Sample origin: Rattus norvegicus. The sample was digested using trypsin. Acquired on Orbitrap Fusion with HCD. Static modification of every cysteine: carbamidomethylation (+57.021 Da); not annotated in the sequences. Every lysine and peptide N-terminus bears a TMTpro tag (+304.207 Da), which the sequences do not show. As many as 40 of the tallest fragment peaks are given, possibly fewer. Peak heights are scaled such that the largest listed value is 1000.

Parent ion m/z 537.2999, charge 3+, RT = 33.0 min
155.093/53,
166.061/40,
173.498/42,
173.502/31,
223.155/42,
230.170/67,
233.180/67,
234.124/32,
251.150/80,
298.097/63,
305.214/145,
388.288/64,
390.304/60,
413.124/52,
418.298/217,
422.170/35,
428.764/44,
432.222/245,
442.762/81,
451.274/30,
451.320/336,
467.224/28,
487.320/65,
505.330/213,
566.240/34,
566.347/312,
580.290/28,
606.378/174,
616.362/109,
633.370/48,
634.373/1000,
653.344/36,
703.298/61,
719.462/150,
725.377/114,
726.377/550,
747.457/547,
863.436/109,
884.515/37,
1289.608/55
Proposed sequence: LSELHCDK (0.99)
Modified residues: only the fixed ones | Calculated mass: 1608.8791 Da | Cleavages seen: 7 of 7 | Neutral mass: 1608.878 Da | Residues the ladder does not order: none
Ion assignments:
  223.155 LH-CO internal
  251.150 LH internal
  298.097 HC internal
  305.214 tag ion
  390.304 a1
  413.124 HCD internal
  418.298 b1
  432.222 y4++
  442.762 b5++
  451.320 y1
  467.224 SELH internal
  487.320 b2-H2O
  505.330 b2
  566.347 y2
  580.290 b7++
  606.378 a3
  616.362 b3-H2O
  634.373 b3
  719.462 a4
  726.377 y3
  747.457 b4
  863.436 y4
  884.515 b5